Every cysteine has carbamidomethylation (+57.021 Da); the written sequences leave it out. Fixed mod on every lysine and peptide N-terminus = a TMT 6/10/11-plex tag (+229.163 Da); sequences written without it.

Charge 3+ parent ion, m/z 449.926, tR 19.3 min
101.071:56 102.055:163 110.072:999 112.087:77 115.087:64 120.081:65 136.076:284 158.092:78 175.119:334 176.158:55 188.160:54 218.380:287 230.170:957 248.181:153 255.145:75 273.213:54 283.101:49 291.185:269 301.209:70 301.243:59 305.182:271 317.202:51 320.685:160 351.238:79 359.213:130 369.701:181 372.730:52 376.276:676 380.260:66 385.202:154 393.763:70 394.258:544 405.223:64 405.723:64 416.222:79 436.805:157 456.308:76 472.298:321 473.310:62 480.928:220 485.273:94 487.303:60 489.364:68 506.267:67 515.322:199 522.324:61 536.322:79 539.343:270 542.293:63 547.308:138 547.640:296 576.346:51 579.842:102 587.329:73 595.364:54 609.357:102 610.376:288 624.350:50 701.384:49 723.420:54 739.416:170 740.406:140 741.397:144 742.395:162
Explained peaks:
  110.07 immonium H
  230.17 whole tag
  376.28 y1
  472.30 b2
  610.38 y3
  136.08 immonium Y
  305.18 b3^2
  539.34 y2
  369.70 b4^2
  739.42 y4
  102.06 immonium E
  359.21 b1
  609.36 b3
  405.72 b5^2+i
  405.22 b5^2
Best match: ELHEAYK
Probability: 99%
Theoretical neutral mass: 1346.7600 Da; Explained intensity: 47%; Cleavages seen: 6 of 6; Protein match: LIM and calponin homology domains 1 (Limch1, A0A8I5XVC5); Measured neutral mass: 1346.756 Da; Order not shown by the fragments: none

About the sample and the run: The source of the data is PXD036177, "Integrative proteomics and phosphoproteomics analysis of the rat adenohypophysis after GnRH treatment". Source species: Rattus norvegicus. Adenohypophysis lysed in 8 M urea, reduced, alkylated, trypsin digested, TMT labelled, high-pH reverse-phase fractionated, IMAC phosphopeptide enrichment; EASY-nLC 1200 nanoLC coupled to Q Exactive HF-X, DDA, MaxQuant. Recorded for this sample: material: adenohypophysis; multiplexed conditions: negative control and GnRH (gonadorelin) treated. The proteins had been digested by trypsin. Peptide fragmentation: HCD.